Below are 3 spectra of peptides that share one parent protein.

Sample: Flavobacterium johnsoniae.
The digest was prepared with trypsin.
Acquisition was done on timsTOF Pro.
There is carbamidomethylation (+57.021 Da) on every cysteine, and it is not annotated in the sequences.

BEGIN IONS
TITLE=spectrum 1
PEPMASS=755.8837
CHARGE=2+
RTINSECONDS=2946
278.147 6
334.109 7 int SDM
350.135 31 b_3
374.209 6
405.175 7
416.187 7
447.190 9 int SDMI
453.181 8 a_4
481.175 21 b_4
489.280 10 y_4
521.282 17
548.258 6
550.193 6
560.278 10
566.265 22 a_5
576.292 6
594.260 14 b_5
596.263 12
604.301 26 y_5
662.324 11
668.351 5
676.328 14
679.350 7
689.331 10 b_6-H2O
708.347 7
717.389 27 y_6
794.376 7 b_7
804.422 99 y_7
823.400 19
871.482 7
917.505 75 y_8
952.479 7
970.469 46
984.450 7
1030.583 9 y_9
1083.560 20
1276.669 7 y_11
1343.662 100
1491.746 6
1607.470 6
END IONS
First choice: FSDMILSLDSLNR 99%

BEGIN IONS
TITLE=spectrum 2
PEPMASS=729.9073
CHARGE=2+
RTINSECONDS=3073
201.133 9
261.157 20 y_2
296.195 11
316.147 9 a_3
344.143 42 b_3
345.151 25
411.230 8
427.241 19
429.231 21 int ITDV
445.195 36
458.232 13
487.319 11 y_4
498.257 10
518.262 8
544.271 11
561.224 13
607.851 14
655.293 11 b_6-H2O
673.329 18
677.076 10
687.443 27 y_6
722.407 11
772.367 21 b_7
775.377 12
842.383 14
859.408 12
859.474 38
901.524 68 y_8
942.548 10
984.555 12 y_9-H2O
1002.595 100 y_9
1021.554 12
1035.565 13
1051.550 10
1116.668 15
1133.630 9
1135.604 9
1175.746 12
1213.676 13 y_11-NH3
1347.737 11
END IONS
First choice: IDDITDVVTLLNK 99%

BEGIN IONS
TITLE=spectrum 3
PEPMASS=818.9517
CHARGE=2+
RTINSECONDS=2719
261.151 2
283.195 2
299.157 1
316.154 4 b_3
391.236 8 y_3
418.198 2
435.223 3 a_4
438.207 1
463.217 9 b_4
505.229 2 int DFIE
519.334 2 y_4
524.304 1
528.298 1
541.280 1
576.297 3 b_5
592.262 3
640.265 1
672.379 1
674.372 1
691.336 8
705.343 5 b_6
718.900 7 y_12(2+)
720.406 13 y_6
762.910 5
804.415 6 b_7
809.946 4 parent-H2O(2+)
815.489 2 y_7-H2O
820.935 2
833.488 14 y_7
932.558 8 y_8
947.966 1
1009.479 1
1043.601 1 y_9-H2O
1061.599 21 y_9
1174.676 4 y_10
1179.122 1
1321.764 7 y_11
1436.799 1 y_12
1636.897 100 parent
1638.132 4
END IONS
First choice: ISDFIEVLSNKPFK 99%

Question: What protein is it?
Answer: ATP-binding protein (Fjoh_3012, A5FFI7).

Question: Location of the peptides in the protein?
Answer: IDDITDVVTLLNK (443-455), ISDFIEVLSNKPFK (718-731), FSDMILSLDSLNR (989-1001).

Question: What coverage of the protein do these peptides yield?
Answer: The coverage comes to 40 of 1071 residues, or 4%.